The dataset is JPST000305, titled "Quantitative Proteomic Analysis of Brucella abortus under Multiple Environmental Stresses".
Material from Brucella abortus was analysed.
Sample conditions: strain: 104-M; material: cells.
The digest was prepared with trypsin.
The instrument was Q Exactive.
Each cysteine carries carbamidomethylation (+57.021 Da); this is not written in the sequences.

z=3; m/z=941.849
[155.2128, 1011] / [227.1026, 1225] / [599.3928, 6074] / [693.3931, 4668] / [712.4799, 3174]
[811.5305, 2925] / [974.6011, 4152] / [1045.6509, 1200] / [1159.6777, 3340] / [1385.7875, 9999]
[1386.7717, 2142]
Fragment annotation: 227.1026 = PE internal, 599.3928 = y5, 693.3931 = y13^2+, 712.4799 = y6, 811.5305 = y7, 974.6011 = y8, 1045.6509 = y9, 1159.6777 = y11, 1385.7875 = y13
Peptide: ESGLAIAAQGVLAEGAPEGGAYVLPTLIR
Estimated probability: 90%
Mods: none
Molecular formula: C126H207N33O40
Theoretical neutral mass: 2822.5178 Da
From protein: Aldehyde dehydrogenase family protein (BruAb2_0954, Q576U8)
Location: 359-387
Measured neutral mass: 2822.525 Da
Order not shown by the fragments: E1-A16, P17-E18, P25-R29